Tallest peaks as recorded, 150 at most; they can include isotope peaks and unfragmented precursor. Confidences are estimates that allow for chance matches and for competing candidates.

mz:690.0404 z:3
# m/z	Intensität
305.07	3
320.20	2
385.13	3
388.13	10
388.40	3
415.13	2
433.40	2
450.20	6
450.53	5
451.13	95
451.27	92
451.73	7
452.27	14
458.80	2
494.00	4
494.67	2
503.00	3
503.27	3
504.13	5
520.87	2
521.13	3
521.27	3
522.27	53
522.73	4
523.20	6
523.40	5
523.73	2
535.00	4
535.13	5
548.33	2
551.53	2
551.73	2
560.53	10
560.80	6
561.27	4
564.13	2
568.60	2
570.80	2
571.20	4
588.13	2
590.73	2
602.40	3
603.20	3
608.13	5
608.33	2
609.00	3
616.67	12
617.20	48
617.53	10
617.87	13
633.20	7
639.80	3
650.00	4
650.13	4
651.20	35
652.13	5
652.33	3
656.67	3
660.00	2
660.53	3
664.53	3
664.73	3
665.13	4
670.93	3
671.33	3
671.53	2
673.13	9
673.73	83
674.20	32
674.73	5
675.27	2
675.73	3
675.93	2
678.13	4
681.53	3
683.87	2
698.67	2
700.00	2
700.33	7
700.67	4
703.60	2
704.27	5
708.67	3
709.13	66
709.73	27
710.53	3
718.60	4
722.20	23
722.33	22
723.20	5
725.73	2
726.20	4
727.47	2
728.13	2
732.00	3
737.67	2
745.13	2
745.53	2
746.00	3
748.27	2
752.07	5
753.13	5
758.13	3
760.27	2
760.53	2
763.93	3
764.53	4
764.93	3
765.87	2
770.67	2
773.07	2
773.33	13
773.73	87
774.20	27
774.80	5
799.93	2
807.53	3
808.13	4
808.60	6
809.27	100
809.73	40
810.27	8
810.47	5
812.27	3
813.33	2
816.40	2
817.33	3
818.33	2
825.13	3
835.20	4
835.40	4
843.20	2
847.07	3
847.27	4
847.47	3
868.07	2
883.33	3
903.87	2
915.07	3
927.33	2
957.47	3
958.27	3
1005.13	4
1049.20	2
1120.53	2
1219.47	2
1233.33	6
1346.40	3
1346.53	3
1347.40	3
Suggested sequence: (+304.21)-DDPSQSAN(+0.98)LLAEAK(+304.21) [probable]
Theoretical neutral mass: 2067.0981 Da; Mass error: +0.6 ppm; Share of listed intensity explained: 47%; Protein's organism: Staphylococcus aureus; Order taken from the database: D1-D2, P3-Q5, S6-N8
Fragment annotation: 451.13 (y1), 522.27 (y2), 535.13 (b2), 560.53 (b8^2), 617.20 (b9^2), 651.20 (y3), 652.13 (y3 isotope), 673.73 (b10^2), 709.13 (b11^2), 722.20 (y4), 773.73 (b12^2), 809.27 (b13^2), 835.40 (y5), 847.27 (b5), 1346.53 (b10), 1347.40 (b10 isotope)

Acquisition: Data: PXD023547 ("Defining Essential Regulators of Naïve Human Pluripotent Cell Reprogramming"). The sample is from Homo sapiens. The sample: material: pluripotent stem cell chromatin; extract: anti-PCGF3+5 chromatin immunoprecipitation (RIME). Protease for the digest: trypsin. Instrument: Orbitrap Fusion Lumos (fragmentation by CID). Fragment masses are of low resolution, good to about 0.5 m/z.